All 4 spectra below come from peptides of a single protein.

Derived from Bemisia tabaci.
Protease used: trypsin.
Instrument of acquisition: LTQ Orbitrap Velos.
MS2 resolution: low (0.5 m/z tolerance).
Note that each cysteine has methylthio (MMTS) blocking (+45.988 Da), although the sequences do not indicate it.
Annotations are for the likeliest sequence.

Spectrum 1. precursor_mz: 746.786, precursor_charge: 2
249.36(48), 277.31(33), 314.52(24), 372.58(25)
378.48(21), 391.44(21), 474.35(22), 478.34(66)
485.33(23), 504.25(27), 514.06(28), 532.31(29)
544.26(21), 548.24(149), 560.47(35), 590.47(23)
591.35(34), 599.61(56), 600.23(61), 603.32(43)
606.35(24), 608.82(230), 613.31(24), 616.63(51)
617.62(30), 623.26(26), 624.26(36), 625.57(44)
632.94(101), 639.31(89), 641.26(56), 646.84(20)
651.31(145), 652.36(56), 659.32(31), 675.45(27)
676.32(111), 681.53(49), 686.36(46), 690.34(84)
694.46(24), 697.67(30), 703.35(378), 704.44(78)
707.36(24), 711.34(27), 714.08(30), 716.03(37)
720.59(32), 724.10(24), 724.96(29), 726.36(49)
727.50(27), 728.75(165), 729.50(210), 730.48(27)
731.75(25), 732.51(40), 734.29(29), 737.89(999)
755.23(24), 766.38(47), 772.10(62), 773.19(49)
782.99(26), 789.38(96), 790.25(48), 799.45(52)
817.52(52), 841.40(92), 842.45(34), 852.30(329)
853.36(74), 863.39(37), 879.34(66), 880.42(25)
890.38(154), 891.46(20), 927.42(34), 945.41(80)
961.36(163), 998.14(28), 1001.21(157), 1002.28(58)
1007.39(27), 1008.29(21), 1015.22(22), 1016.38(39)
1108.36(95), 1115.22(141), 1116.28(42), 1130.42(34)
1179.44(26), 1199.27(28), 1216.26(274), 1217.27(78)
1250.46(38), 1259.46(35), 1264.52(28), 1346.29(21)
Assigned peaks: 606.35 (y5), 703.35 (y6 +P), 852.30 (y7 +C), 1001.21 (y8 +C), 1115.22 (y9 +N), 1216.26 (y10 +T), 608.82 (y10^2), 690.34 (y11^2 +Y), 641.26 (b5), 1015.22 (b8 +CPQ), 1199.27 (y10-NH3), 623.26 (b5-H2O), 624.26 (b5-NH3), 772.10 (b6-H2O), 998.14 (b8-NH3), 737.89 (prec-H2O^2), 704.44 (y6 13C), 853.36 (y7 13C), 1002.28 (y8 13C), 1116.28 (y9 13C), 1217.27 (y10 13C)
Top candidate: IYTNCCPQSTDR (confidence 0.99)

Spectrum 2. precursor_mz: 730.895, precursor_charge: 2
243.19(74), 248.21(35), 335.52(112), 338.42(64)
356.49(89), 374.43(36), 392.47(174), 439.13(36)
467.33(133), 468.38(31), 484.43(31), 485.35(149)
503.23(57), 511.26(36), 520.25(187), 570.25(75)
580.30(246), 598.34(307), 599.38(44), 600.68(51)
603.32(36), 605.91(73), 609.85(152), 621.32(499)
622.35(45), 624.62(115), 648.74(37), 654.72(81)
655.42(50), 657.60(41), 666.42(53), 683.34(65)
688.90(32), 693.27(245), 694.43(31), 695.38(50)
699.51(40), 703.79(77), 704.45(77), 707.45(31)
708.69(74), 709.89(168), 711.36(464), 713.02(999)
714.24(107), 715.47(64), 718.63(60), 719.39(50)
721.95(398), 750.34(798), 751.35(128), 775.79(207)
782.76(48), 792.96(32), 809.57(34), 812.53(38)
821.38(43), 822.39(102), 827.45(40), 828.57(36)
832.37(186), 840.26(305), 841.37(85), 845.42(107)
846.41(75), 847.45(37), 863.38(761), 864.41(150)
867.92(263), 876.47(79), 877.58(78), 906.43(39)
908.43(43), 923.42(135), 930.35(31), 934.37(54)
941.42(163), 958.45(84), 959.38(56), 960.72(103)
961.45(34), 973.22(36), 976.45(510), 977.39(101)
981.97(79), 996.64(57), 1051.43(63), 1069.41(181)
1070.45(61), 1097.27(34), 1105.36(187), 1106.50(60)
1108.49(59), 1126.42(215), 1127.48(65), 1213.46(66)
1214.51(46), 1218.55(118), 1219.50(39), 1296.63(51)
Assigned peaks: 248.21 (y2 +TK), 520.25 (y5 +QGS), 621.32 (y6 +T), 750.34 (y7 +E), 863.38 (y8 +L), 976.45 (y9 +L), 1105.36 (y10 +E), 1218.55 (y11 +L), 609.85 (y11^2), 243.19 (b2 +EI), 485.35 (b4 +LE), 598.34 (b5 +L), 711.36 (b6 +L), 840.26 (b7 +E), 941.42 (b8 +T), 1069.41 (b9 +Q), 1126.42 (b10 +G), 1213.46 (b11 +S), 503.23 (y5-NH3), 603.32 (y6-H2O), 845.42 (y8-H2O), 958.45 (y9-H2O), 467.33 (b4-H2O), 580.30 (b5-H2O), 693.27 (b6-H2O), 822.39 (b7-H2O), 923.42 (b8-H2O), 1051.43 (b9-H2O), 1108.49 (b10-H2O), 1296.63 (b12-H2O), 570.25 (a5), 721.95 (prec-H2O^2), 468.38 (b4-H2O 13C), 599.38 (b5 13C), 622.35 (y6 13C), 694.43 (b6-H2O 13C), 751.35 (y7 13C), 841.37 (b7 13C), 864.41 (y8 13C), 977.39 (y9 13C), 1070.45 (b9 13C), 1106.50 (y10 13C), 1127.48 (b10 13C), 1214.51 (b11 13C), 1219.50 (y11 13C)
Top candidate: EILELLETQGSTK (confidence 0.99)

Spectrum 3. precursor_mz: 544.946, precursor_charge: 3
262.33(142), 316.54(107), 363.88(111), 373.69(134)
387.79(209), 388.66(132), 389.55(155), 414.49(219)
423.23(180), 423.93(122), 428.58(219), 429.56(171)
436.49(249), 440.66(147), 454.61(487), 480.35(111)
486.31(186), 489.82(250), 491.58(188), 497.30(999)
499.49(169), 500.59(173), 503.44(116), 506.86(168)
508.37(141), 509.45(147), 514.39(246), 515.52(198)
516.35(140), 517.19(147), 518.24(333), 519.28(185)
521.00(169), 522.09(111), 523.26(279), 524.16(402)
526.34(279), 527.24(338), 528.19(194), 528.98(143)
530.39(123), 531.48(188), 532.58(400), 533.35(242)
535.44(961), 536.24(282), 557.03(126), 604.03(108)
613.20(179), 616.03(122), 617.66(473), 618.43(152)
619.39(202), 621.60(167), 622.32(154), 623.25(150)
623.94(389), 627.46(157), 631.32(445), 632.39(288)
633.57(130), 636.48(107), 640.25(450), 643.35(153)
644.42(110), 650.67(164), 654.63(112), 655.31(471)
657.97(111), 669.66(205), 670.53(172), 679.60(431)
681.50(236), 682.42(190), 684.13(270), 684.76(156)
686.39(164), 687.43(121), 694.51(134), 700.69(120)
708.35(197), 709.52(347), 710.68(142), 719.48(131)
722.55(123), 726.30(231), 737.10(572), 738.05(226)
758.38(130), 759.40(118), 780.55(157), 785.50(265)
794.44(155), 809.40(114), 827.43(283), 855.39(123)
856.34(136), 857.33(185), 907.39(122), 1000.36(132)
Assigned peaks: 655.31 (y5), 726.30 (y6 +A), 497.30 (y9^2 +PGL), 640.25 (b6), 794.44 (b8 +PG), 907.39 (b9 +L), 454.61 (b9^2), 489.82 (b10^2 +A), 686.39 (b13^2 +DYD), 524.16 (b5-NH3)
Top candidate: VLNDVVPGLADYDSR (confidence 0.99)

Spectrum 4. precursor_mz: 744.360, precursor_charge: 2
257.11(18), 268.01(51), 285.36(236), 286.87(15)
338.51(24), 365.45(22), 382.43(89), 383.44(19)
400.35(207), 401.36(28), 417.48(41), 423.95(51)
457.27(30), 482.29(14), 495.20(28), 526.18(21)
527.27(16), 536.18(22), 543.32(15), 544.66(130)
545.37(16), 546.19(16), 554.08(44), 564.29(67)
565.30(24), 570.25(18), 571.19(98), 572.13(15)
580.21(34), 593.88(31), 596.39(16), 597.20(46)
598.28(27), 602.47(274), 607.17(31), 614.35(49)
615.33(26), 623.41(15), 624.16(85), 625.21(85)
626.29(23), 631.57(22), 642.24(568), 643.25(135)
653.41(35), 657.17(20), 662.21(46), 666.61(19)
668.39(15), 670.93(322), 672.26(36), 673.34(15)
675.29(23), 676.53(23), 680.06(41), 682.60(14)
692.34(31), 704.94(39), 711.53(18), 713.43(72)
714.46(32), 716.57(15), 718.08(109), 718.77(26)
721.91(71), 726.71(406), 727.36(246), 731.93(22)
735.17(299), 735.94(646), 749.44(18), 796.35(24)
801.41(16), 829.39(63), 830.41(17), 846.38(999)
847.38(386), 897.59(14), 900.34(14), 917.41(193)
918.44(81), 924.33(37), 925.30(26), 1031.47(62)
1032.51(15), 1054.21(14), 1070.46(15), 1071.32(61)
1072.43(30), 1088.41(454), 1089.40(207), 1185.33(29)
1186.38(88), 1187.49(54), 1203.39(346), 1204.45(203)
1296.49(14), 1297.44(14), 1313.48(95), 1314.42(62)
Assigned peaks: 564.29 (y4), 692.34 (y5 +Q), 846.38 (y7 +PG), 917.41 (y8 +A), 1031.47 (y9 +N), 1088.41 (y10 +G), 544.66 (y10^2), 1203.39 (y11 +D), 602.47 (y11^2), 670.93 (y12^2 +H), 571.19 (b5), 642.24 (b6 +A), 796.35 (b8 +PG), 924.33 (b9 +Q), 1071.32 (b10 +F), 1313.48 (b12 +NK), 675.29 (y5-NH3), 829.39 (y7-NH3), 554.08 (b5-NH3), 624.16 (b6-H2O), 625.21 (b6-NH3), 735.17 (prec-H2O^2), 565.30 (y4 13C), 572.13 (b5 13C), 626.29 (b6-NH3 13C), 643.25 (b6 13C), 830.41 (y7-NH3 13C), 847.38 (y7 13C), 918.44 (y8 13C), 925.30 (b9 13C), 1032.51 (y9 13C), 1072.43 (b10 13C), 1089.40 (y10 13C), 1204.45 (y11 13C), 1314.42 (b12 13C)
Top candidate: FHDGNAPGQFNKR (confidence 0.99)

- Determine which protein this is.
  K Homology domain-containing protein (BEMITA_LOCUS12439, A0A9P0AMS1).

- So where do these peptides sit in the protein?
  FHDGNAPGQFNKR (4-16), VLNDVVPGLADYDSR (83-97), IYTNCCPQSTDR (151-162), EILELLETQGSTK (179-191).

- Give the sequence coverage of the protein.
  53 of its 366 residues (14%).